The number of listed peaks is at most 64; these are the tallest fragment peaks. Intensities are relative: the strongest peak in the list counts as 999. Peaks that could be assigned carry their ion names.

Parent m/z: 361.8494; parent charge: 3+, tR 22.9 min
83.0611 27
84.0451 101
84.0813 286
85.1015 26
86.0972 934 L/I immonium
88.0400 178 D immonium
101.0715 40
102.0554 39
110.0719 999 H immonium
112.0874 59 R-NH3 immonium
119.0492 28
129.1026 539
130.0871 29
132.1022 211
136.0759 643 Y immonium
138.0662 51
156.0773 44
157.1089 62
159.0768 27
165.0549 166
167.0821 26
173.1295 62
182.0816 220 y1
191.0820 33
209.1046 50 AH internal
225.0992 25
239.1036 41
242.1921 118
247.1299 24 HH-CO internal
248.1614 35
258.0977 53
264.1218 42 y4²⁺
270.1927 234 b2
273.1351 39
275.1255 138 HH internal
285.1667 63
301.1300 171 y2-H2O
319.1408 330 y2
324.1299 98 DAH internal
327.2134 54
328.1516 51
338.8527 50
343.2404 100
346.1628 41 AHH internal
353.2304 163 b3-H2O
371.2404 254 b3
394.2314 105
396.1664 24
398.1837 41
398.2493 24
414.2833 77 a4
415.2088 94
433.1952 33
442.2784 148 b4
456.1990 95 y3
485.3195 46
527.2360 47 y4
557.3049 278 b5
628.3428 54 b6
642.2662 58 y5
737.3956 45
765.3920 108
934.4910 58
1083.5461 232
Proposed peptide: RLTADAHHY, 0.99
Calculated mass: 1082.5257 Da; Precursor mass error: +0.6 ppm; Share of listed intensity explained: 62%; Bonds covered: 7 of 8; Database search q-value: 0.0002; Precursor neutral mass: 1082.526 Da; Residues the ladder does not order: R1-L2

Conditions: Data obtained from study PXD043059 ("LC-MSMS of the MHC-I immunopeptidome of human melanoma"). The sample material stems from Homo sapiens. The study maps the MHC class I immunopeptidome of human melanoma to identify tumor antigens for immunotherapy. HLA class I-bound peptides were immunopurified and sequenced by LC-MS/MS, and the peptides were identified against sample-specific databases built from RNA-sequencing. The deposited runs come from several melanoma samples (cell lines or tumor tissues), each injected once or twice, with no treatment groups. Sample conditions: extract: MHC class I immunoprecipitated peptides. The samples were not digested with a protease. The mass spectrometer was orbitrap.